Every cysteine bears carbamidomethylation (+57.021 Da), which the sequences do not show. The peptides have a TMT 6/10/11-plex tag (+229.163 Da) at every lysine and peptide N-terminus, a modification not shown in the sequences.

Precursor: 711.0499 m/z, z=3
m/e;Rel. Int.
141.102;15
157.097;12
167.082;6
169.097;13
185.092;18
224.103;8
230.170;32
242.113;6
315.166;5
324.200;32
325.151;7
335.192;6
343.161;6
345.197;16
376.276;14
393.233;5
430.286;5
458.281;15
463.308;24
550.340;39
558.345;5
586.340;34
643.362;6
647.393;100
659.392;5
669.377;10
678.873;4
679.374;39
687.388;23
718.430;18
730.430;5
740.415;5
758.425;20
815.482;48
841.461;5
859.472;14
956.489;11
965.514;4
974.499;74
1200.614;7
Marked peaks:
ion	m/z
int. PA-CO	141.102
int. PS-CO	157.097
int. PS-H2O	167.082
int. PA	169.097
int. PS	185.092
int. PSG-H2O	224.103
tag ion	230.170
int. PSG	242.113
y4++	324.200
int. PSGT	343.161
b1	345.197
y1	376.276
a2	430.286
b2	458.281
y2	463.308
y3	550.340
a3	558.345
b3	586.340
y4	647.393
a4	659.392
b4-H2O	669.377
b4	687.388
y5	718.430
a5	730.430
b5-H2O	740.415
b5	758.425
y6	815.482
b6-H2O	841.461
b6	859.472
b7-H2O	956.489
b7	974.499
Top candidate: DLQTATDPSGTPAPSSK
Assignment confidence: 0.99
Modifications: only the fixed ones
Calculated monoisotopic mass: 2130.1210 Da
Precursor error: +3.2 ppm
Explained intensity: 89%

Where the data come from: Sampled organism(s): Mus musculus. The peptides come from proteins digested with trypsin. The peptide ions were fragmented by HCD; the mass spectrometer was Q Exactive HF.